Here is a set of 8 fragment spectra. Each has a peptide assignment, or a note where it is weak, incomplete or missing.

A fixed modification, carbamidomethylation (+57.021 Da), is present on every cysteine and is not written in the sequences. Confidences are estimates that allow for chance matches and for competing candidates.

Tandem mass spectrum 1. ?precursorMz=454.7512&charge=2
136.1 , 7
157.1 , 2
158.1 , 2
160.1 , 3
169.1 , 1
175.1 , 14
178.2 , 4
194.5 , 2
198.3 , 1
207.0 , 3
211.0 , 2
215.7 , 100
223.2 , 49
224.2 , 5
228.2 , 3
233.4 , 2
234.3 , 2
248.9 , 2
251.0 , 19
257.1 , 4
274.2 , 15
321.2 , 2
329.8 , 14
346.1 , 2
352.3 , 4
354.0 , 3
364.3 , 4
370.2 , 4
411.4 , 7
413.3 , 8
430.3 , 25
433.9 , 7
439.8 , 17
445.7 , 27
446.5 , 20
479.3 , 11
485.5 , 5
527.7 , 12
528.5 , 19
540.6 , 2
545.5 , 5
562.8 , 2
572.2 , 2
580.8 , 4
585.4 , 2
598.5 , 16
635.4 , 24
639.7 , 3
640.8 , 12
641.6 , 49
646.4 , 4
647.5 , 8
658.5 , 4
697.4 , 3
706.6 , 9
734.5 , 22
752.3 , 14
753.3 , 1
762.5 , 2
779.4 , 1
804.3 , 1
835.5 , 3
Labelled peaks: {"y(1)": 175.1, "y(2)": 274.2, "y(3)": 430.3, "y(4)": 545.5, "y(5)": 658.5, "y(5)++": 329.8, "y(6)++": 411.4, "b(2)": 251.0, "b(3)": 364.3, "b(4)": 479.3, "b(5)": 635.4, "b(6)": 734.5, "y(2)-NH3": 257.1, "y(3)-NH3": 413.3, "a(2)": 223.2, "p-H2O++": 445.7, "Y immonium": 136.1}
Proposed peptides:
  SYLDRVR, 99%
Molecular formula: C39H65N13O12 | Species: Homo sapiens | Order not fixed by the main ion series: none

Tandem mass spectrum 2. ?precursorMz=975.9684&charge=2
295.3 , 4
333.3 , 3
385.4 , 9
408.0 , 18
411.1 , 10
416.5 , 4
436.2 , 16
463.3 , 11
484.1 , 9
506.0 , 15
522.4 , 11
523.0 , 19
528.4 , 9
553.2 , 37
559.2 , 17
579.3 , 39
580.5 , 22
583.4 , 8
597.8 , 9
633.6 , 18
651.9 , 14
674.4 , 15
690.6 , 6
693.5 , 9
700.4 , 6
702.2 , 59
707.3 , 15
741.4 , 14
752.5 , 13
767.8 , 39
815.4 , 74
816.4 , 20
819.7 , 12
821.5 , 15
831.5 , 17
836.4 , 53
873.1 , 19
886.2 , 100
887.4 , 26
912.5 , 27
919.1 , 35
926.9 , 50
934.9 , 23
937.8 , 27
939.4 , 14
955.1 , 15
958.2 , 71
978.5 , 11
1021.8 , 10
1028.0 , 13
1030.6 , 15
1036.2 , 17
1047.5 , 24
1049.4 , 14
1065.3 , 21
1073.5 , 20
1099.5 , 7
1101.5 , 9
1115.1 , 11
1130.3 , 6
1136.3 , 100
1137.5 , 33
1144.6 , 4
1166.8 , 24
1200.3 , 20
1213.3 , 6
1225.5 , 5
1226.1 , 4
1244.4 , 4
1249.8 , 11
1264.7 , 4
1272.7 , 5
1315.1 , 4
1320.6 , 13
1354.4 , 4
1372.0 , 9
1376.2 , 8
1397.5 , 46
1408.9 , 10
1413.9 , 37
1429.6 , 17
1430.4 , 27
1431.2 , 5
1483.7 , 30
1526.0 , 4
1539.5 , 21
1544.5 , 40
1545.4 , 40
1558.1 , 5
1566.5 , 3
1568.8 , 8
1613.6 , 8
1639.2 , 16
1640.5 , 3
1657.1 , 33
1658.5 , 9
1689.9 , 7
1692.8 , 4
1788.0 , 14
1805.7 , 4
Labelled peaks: {"y(4)": 522.4, "y(5)": 579.3, "y(6)": 707.3, "y(7)": 836.4, "y(9)": 1065.3, "y(10)": 1136.3, "y(11)": 1249.8, "b(3)": 408.0, "b(5)": 702.2, "b(6)": 815.4, "b(7)": 886.2, "b(10)": 1244.4, "b(12)": 1429.6, "b(13)": 1544.5, "y(9)-H2O": 1047.5, "b(11)-H2O": 1354.4, "b(14)-NH3": 1640.5, "b(6) M+1": 816.4, "b(7) M+1": 887.4, "b(13) M+1": 1545.4}
Proposed peptides:
  [Acetyl]-SMFFFLAQTEQGDIFK, 90%
Molecular formula: C92H131N19O26S | Species: Homo sapiens | Order not fixed by the main ion series: S1-F3, Q8-T9, I14-K16

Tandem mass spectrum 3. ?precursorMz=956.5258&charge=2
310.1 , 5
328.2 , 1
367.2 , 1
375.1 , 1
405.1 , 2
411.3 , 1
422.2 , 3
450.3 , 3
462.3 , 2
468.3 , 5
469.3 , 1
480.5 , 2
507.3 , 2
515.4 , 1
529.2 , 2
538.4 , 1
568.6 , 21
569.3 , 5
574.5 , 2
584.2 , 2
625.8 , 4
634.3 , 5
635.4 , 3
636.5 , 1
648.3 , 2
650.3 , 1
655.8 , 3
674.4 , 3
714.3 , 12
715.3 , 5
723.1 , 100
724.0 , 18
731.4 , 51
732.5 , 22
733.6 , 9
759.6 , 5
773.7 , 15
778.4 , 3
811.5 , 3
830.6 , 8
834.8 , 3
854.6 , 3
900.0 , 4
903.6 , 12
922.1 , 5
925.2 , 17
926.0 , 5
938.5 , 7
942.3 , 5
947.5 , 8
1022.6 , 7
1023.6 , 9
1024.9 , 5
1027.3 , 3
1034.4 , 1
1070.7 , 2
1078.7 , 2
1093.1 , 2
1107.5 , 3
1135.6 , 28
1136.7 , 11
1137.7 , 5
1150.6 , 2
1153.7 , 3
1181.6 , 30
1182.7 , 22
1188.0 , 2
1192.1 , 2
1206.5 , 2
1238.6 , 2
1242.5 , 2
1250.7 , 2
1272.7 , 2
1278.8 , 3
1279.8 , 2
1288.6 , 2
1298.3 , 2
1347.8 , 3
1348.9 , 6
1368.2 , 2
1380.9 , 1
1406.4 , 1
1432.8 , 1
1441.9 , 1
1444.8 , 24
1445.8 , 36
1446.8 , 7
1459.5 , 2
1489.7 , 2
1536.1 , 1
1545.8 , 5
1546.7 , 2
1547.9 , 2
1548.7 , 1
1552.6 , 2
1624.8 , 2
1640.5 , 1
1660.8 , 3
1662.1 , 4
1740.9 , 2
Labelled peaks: {"y(6)": 634.3, "y(7)": 731.4, "y(10)": 1022.6, "y(11)": 1135.6, "y(11)++": 568.6, "y(12)++": 625.8, "y(13)++": 674.4, "y(14)": 1444.8, "y(14)++": 723.1, "y(15)": 1545.8, "y(15)++": 773.7, "b(5)": 468.3, "b(12)": 1181.6, "b(13)": 1278.8, "y(4)-H2O": 422.2, "y(17)-NH3": 1740.9, "b(5)-H2O": 450.3, "a(12)": 1153.7, "b(5) M+1": 469.3, "y(7) M+1": 732.5, "y(11) M+1": 1136.7, "b(12) M+1": 1182.7, "b(13) M+1": 1279.8, "y(15) M+1": 1546.7}
Proposed peptides:
  [Delta:H(2)C(2)]-AGVLTPPDLGPHPPPPAPR, 80%

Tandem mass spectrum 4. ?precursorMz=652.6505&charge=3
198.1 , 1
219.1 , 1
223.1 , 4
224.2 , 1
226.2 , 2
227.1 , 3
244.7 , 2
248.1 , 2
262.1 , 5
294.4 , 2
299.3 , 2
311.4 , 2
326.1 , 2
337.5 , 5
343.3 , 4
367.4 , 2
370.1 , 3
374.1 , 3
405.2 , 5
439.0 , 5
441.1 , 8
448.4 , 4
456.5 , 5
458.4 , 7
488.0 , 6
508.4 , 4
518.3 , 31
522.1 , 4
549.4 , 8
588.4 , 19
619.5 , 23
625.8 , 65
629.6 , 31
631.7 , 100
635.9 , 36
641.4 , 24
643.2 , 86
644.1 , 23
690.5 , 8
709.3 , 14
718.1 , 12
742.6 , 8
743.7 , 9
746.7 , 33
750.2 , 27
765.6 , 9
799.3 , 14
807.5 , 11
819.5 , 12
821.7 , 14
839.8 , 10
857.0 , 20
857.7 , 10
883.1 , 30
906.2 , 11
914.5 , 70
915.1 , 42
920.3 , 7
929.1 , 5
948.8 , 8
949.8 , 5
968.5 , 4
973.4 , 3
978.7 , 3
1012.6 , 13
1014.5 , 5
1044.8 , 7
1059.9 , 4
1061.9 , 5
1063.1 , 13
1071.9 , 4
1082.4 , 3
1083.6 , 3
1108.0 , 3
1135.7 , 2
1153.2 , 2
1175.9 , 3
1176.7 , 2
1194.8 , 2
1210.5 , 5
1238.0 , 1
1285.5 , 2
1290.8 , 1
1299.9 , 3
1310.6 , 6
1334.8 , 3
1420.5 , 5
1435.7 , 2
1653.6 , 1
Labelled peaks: {"y(3)": 405.2, "y(6)": 746.7, "y(9)": 1135.7, "y(12)++": 750.2, "y(13)++": 807.5, "y(14)++": 857.0, "y(15)++": 914.5, "b(3)": 343.3, "b(4)": 458.4, "b(5)++": 294.4, "b(7)": 821.7, "b(8)": 968.5, "y(4) or b(13)+++": 518.3}
Proposed peptides:
  KDVDEAYM[Oxidation]NKVELE[Methyl]SR, 90%
Molecular formula: C82H134N22O31S | Species: Homo sapiens | Order not fixed by the main ion series: A6-Y7, N9-K10, V11-L13, E14-R16

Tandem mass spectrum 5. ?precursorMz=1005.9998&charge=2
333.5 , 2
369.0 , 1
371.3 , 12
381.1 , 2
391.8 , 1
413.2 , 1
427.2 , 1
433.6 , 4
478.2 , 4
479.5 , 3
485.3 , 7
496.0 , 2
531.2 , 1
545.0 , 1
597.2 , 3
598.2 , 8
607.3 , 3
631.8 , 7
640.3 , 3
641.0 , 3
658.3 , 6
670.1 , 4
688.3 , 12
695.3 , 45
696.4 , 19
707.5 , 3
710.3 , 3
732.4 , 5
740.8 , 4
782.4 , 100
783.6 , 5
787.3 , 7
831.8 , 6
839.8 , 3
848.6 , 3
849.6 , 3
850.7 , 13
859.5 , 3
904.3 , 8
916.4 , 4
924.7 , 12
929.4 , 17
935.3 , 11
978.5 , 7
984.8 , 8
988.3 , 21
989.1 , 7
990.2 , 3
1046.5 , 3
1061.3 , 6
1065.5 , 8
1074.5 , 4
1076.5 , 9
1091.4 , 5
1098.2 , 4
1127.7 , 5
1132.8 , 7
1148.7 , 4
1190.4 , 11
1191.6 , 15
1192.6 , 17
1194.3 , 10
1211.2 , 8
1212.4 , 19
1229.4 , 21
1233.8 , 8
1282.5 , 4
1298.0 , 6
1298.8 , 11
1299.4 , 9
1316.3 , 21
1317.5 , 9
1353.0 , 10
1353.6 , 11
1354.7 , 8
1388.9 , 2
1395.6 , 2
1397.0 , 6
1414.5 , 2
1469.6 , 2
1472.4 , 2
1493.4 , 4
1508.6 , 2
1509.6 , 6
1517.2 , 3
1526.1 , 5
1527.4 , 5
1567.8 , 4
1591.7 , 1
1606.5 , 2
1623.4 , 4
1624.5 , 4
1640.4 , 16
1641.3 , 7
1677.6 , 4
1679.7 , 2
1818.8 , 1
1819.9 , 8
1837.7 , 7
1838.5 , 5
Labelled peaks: {"y(3)": 371.3, "y(4)": 485.3, "y(5)": 598.2, "y(6)": 695.3, "y(7)": 782.4, "y(8)": 929.4, "y(9)": 1076.5, "y(10)": 1190.4, "y(11)": 1353.6, "b(6)": 658.3, "b(8)": 935.3, "b(10)": 1229.4, "b(11)": 1316.3, "y(14)-H2O": 1677.6, "b(6)-H2O": 640.3, "b(6)-NH3": 641.0, "b(9)-NH3": 1065.5, "b(10)-NH3": 1212.4, "b(11)-NH3": 1299.4, "b(12)-H2O": 1395.6, "b(13)-H2O": 1508.6, "b(13)-NH3": 1509.6, "b(16)-H2O": 1818.8, "b(16)-NH3": 1819.9, "y(6) M+1": 696.4, "y(7) M+1": 783.6, "b(11) M+1": 1317.5, "y(11) M+1": 1354.7}
Proposed peptides:
  ATE[Methyl]NDIYNFFSPLNPVR, 80%

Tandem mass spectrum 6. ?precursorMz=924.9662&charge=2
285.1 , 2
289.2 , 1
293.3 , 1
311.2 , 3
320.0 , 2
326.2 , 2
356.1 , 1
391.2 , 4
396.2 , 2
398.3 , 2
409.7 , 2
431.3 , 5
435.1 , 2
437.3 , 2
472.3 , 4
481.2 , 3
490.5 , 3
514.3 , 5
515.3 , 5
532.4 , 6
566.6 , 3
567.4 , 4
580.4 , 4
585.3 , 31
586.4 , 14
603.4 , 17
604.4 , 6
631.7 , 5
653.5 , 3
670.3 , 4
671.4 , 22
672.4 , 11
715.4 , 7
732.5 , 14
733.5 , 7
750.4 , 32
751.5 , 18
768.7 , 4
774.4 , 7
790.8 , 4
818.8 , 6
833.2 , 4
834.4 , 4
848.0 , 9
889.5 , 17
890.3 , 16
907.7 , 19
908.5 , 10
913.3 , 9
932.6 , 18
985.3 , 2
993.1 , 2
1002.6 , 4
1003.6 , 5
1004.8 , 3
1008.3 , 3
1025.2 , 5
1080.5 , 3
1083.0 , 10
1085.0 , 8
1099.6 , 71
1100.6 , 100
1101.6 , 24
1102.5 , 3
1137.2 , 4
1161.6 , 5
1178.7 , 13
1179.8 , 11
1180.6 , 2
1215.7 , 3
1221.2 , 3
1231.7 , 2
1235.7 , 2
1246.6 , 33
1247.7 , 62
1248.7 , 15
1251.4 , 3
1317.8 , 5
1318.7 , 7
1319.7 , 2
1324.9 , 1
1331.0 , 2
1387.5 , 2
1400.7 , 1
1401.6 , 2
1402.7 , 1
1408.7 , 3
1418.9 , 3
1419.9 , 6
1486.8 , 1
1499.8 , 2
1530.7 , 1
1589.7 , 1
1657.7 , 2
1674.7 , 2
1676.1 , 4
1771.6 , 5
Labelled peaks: {"y(7)": 671.4, "y(8)": 834.4, "y(10)": 1002.6, "y(11)": 1099.6, "y(12)": 1246.6, "y(13)": 1317.8, "b(3)": 431.3, "b(4)": 532.4, "b(5)": 603.4, "b(6)": 750.4, "b(10)": 1178.7, "b(11)": 1235.7, "y(14)-H2O": 1400.7, "b(4)-H2O": 514.3, "b(4)-NH3": 515.3, "b(5)-H2O": 585.3, "b(6)-H2O": 732.5, "b(10)-NH3": 1161.6, "b(5) M+1": 604.4, "y(7) M+1": 672.4, "b(6) M+1": 751.5, "b(10) M+1": 1179.8}
Proposed peptides:
  [Acetyl]-LFQTAFPAPYGPSPASR, 85%
Molecular formula: C87H125N21O24 | Species: Homo sapiens | Order not fixed by the main ion series: L1-Q3, A8-P9, P12-R17

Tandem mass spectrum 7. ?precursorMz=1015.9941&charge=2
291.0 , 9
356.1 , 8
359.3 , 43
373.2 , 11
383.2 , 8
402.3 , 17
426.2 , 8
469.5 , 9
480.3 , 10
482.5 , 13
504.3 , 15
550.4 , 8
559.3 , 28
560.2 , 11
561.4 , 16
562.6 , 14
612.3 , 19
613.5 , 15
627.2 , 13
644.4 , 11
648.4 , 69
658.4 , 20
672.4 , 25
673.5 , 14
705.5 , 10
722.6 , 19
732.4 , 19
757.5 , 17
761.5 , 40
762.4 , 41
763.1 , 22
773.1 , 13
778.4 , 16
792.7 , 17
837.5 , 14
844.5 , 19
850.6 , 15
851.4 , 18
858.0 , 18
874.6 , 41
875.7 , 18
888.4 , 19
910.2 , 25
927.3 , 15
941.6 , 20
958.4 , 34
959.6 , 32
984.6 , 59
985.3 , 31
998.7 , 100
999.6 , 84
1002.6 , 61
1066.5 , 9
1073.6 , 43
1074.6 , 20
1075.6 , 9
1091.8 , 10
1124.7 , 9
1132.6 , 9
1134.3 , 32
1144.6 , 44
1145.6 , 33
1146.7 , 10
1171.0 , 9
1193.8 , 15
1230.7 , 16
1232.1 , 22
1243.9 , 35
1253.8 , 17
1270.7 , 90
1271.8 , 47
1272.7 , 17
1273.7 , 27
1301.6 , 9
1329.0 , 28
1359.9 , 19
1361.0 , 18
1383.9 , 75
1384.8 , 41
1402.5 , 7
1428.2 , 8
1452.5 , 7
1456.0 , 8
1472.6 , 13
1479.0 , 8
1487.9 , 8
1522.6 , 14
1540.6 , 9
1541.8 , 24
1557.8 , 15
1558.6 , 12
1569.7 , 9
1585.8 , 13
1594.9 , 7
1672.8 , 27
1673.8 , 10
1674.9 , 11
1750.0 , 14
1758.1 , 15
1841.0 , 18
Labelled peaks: {"y(3)": 359.3, "y(5)": 561.4, "y(6)": 648.4, "y(7)": 761.5, "y(8)": 874.6, "y(9)": 1002.6, "y(10)": 1073.6, "y(11)": 1144.6, "y(12)": 1272.7, "y(13)": 1359.9, "b(3)": 373.2, "b(5)": 559.3, "b(6)": 672.4, "b(9)": 958.4, "b(12)": 1270.7, "b(13)": 1383.9, "b(15)": 1557.8, "b(16)": 1672.8, "y(14)-NH3": 1456.0, "b(3)-NH3": 356.1, "b(4)-H2O": 426.2, "b(9)-NH3": 941.6, "a(6)": 644.4, "b(5) M+1": 560.2, "b(6) M+1": 673.5, "y(8) M+1": 875.7, "y(10) M+1": 1074.6, "y(11) M+1": 1145.6, "b(12) M+1": 1271.8, "y(13) M+1": 1361.0, "b(13) M+1": 1384.8, "b(15) M+1": 1558.6, "b(16) M+1": 1673.8}
Proposed peptides:
  [Acetyl]-AMQADISQAAQILSSDPSR, 85%
Molecular formula: C83H139N25O32S | Species: Homo sapiens | Order not fixed by the main ion series: A1-Q3, A4-D5, P17-R19

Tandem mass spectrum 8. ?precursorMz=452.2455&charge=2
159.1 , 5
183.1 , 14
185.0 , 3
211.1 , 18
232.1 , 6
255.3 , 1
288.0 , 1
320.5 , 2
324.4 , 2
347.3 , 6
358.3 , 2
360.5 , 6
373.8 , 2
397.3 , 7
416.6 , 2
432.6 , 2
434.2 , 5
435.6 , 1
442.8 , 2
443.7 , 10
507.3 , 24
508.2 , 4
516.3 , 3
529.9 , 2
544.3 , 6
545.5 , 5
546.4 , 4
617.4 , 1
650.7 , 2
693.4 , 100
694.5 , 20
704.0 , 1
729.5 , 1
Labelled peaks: {"y(2)": 232.1, "y(3)": 360.5, "y(4)": 507.3, "y(5)": 693.4, "y(5)++": 347.3, "b(2)": 211.1, "b(3)": 397.3, "b(4)": 544.3, "a(2)": 183.1, "a(4)": 516.3, "W immonium": 159.1, "y(4) M+1": 508.2, "y(5) M+1": 694.5}
Proposed peptides:
  [Delta:H(2)C(2)]-ALWFQGR, 75%

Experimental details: The sample was prepared from Homo sapiens. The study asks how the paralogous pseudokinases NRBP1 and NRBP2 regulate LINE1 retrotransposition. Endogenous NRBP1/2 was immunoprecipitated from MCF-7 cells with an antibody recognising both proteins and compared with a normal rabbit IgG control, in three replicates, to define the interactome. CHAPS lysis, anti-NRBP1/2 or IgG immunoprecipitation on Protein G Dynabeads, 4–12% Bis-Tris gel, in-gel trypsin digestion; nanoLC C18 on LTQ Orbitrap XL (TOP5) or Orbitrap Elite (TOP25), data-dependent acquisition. The digesting enzyme was trypsin. Fragments were measured at unit resolution, so match them within 0.5 m/z.